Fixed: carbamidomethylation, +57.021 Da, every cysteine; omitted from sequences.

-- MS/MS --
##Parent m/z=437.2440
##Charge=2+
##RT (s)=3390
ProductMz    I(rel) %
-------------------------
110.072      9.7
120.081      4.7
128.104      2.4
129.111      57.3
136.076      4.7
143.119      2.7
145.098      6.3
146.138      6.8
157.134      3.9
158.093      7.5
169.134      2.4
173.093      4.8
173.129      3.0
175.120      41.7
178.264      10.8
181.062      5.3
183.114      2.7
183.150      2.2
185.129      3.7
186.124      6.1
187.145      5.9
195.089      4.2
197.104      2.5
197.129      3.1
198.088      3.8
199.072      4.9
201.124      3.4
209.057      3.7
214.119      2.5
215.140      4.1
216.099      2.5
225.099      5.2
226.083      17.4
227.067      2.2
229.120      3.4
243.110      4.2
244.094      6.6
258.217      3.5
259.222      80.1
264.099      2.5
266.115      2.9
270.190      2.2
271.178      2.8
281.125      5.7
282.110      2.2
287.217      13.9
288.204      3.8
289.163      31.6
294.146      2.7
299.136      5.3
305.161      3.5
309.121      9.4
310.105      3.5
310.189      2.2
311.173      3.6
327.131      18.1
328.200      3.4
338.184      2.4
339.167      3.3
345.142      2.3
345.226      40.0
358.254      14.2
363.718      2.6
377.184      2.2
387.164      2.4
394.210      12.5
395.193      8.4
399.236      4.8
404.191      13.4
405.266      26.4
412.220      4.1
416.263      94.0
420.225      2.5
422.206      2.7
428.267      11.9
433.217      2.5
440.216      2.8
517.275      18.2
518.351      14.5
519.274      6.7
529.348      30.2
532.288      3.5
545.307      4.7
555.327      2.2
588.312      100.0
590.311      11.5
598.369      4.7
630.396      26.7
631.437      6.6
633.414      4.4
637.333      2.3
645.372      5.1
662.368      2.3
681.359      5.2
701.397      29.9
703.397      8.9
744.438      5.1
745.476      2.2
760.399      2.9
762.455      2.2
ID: ENTLAGLR (0.99)
Modifications: none
Elemental formula: C36H64N12O13
Calculated monoisotopic mass: 872.4716 Da
Backbone bonds with an ion: 7 of 7
Organism: Rhizobium etli
Observed mass: 872.473 Da
Peak annotations:
- y1-NH3, 158.093
- y1, 175.120
- a2, 216.099
- b2-H2O, 226.083
- b2-NH3, 227.067
- b2, 244.094
- y2-NH3, 271.178
- y2, 288.204
- b3-H2O, 327.131
- y3-NH3, 328.200
- b3, 345.142
- y3, 345.226
- y7-H2O²⁺, 363.718
- y4-NH3, 399.236
- y4, 416.263
- b4-H2O, 440.216
- y5, 529.348
- y6, 630.396
- b7-H2O, 681.359
- y7, 744.438

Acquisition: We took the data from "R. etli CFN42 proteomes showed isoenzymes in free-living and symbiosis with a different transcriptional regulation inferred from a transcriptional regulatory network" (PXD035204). Material from Rhizobium etli CFN 42 was analysed. Conditions of this sample: strain: CFN42; material: bacteroids from root nodules; setting: symbiosis with Phaseolus vulgaris; time: 18 days post-inoculation. Proteins were digested with trypsin. The mass spectrometer used was LTQ, with HCD as the fragmentation method.